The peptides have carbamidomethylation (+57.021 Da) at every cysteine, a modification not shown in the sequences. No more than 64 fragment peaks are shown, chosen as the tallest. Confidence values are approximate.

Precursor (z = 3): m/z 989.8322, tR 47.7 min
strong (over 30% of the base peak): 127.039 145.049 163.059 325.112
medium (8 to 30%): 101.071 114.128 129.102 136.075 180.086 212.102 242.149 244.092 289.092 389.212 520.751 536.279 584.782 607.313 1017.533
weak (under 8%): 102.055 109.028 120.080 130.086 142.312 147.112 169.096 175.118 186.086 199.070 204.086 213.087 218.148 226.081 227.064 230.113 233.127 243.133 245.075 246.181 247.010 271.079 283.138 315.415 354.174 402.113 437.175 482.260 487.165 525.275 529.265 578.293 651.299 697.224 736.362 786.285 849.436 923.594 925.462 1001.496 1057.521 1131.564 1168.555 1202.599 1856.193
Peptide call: ENPNANKGTLEDQIIQANPALEAFGNAK - strong
PTMs: none; Elemental formula: C127H203N37O45; Precursor mass error: +0.5 ppm; Backbone bonds with an ion: 12 of 27; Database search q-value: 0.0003; Protein match: Myosin-6 (Myh6, Q02566); Organism: Mus musculus; Observed mass: 2966.475 Da
Fragment matches:
101.071 → imm Q
102.055 → a1+
120.080 → imm F
129.102 → y1-H2O+
130.086 → y1-NH3+
147.112 → y1+
218.148 → y2+
226.081 → b2-H2O+
227.064 → b2-NH3+
244.092 → b2+
283.138 → internal PNA
354.174 → internal ANPA
389.212 → y4+
437.175 → b4-H2O+
482.260 → internal PALEA
525.275 → internal PNANK
536.279 → y5+
584.782 → b11++
607.313 → y6+
736.362 → y7+
849.436 → y8+
1017.533 → y10+
1131.564 → y11+
1168.555 → b11+
1202.599 → y12+

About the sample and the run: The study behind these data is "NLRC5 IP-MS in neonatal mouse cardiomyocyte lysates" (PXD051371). Species: Mus musculus. Protease for the digest: trypsin. MS instrument: Q Exactive HF | fragmentation: HCD.